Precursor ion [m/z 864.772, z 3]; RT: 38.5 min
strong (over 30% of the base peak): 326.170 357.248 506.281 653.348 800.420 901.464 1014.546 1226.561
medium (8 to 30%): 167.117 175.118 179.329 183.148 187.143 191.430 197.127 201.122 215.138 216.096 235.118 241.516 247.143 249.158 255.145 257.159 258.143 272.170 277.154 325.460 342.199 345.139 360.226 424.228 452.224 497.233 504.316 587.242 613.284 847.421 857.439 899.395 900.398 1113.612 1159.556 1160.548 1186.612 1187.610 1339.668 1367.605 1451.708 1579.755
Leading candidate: ITENTENGKYESLVLTFFPHPR
Probability: 90%
Modified residues: none; Formula: C118H178N30O36; Theoretical neutral mass: 2591.3020 Da; Matched intensity: 55%; Bond coverage: 9 of 21; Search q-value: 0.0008; Protein match: Riboflavin biosynthesis protein (Fjoh_0799, A5FLS9); Protein's organism: Flavobacterium johnsoniae; Neutral mass: 2591.294 Da; Residues whose order the peaks leave open: I1-T2, E3-L13, P19-H20
Marked peaks:
mz,ion
800.420,y6
1014.546,y8
901.464,y7
506.281,y4
653.348,y5
326.170,b3-H2O
272.170,y2
197.127,b2-H2O
1113.612,y9
235.118,int PH
187.143,a2
215.138,b2
255.145,y2-NH3
175.118,y1
216.096,int NT
345.139,int TEN
201.122,int SL

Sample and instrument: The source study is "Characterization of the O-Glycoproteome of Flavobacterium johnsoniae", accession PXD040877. Organism(s): Flavobacterium johnsoniae UW101. Experimental condition: strain: UW101; material: soluble fraction; extract: SDS-PAGE gel bands, trypsin digest. The proteins had been digested by trypsin. The data come from Orbitrap Fusion Lumos.